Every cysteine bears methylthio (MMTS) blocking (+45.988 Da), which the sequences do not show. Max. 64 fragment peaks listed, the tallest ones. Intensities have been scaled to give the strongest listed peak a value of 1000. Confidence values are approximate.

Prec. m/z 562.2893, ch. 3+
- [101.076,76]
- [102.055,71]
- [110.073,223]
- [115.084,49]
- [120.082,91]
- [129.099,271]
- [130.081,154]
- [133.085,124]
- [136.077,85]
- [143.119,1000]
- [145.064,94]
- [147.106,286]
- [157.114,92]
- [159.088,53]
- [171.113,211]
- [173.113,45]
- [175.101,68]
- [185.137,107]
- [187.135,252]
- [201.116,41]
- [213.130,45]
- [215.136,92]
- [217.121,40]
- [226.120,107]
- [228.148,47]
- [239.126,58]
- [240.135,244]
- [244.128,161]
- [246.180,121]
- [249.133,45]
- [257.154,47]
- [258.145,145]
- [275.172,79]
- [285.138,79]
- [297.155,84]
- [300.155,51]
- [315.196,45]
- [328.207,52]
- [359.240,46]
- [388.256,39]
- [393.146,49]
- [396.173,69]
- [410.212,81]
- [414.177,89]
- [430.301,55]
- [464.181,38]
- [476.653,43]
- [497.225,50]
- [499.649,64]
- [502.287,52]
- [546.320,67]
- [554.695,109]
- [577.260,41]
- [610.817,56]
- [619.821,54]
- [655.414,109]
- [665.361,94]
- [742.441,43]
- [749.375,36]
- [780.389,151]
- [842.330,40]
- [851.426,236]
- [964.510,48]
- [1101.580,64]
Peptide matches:
- GIEFHTEESPQAIVK - 99%
Mods: none | Calculated monoisotopic mass: 1683.8468 Da | Error: -0.4 ppm | Intensity explained: 36% | Bond coverage: 8 of 14 | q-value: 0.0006 | Observed mass: 1683.846 Da | Order not shown by the fragments: G1-I2, T6-E8, P10-Q11, A12-I13, V14-K15
Peaks accounted for: imm E = 102.055; imm H = 110.073; imm F = 120.082; a(2) = 143.119; b(2) = 171.113; y(2) = 246.180; int(PQA) = 297.155; b(3) = 300.155; y(6)(2+) = 328.207; int(EFH) = 414.177; y(4) = 430.301; y(11)-18(2+) = 610.817; y(11)(2+) = 619.821; y(6) = 655.414; y(7) = 742.441; y(13)-17(2+) = 749.375; y(10) = 1101.580

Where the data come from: Sample source (organism): Solanum tuberosum. Recorded for this sample: material: tuber tissue. Digested with trypsin. Acquisition instrument: Q Exactive.